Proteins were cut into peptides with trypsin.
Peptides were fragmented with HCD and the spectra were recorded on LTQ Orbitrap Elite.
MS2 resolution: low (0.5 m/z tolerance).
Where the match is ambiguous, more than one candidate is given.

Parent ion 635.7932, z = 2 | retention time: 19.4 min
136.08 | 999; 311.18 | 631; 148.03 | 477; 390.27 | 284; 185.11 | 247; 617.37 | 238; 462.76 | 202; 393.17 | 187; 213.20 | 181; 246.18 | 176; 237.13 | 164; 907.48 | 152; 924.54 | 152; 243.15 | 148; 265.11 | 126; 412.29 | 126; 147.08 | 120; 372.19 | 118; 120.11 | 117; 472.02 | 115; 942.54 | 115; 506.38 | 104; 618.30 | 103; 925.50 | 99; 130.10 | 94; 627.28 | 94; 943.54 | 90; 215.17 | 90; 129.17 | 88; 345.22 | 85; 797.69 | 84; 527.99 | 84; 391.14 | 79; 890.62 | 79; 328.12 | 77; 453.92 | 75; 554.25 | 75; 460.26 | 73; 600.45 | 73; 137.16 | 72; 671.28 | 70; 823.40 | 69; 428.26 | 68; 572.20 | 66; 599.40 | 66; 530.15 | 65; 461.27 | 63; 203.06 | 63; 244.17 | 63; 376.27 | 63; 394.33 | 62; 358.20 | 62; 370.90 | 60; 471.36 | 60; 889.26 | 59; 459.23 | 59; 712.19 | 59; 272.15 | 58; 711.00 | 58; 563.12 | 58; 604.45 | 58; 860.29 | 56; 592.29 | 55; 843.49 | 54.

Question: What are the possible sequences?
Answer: LVDQNTSTTYE
Match confidence: very strong

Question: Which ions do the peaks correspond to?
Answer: 148.03 = y(1), 311.18 = y(2), 412.29 = y(3), 600.45 = y(5), 213.20 = b(2), 328.12 = b(3), 671.28 = b(6), 130.10 = y(1)-H2O, 942.54 = b(9)-H2O, 185.11 = a(2), 428.26 = a(4), 136.08 = immonium Y